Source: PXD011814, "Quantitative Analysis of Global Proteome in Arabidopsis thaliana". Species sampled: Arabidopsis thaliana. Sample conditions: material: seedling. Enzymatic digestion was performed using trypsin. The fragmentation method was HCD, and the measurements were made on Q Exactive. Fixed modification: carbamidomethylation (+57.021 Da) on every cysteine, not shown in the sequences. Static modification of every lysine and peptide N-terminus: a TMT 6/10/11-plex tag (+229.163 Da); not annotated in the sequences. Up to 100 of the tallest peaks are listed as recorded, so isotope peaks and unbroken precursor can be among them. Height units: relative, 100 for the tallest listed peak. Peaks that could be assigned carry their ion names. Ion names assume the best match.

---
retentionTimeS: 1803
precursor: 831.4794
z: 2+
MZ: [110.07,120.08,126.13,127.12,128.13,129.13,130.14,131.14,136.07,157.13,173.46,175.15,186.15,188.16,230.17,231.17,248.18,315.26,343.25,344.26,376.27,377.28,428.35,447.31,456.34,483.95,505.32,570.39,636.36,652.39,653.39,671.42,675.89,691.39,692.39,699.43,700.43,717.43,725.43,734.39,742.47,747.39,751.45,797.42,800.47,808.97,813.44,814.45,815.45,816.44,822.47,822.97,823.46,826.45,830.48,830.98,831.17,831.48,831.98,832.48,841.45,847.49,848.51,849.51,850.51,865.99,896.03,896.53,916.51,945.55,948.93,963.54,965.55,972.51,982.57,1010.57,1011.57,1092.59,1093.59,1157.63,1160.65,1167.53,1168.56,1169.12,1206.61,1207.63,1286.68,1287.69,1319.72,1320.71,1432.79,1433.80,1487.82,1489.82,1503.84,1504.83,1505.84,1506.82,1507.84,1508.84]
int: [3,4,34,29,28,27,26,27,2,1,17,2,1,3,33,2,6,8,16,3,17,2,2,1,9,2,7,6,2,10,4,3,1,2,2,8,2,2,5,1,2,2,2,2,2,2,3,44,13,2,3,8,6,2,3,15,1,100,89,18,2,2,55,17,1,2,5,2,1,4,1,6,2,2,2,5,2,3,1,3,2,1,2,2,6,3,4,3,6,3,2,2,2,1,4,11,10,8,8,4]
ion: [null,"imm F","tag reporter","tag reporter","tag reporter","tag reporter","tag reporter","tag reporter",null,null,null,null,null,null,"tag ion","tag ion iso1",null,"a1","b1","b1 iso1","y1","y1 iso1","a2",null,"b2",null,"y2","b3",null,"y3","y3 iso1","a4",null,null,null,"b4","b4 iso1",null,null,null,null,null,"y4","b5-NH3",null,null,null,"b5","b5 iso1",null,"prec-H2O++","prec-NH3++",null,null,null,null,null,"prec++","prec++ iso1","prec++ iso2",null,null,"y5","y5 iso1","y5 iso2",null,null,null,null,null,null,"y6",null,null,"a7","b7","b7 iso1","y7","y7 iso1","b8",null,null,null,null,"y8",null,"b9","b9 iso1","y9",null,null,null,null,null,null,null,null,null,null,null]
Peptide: LLNEDPVFEK
Confidence: 50%
Close rivals: ILNEDPVFEK (prob. 50%)
The I/L forms fit the peaks equally well.
Observed mass: 1660.944 Da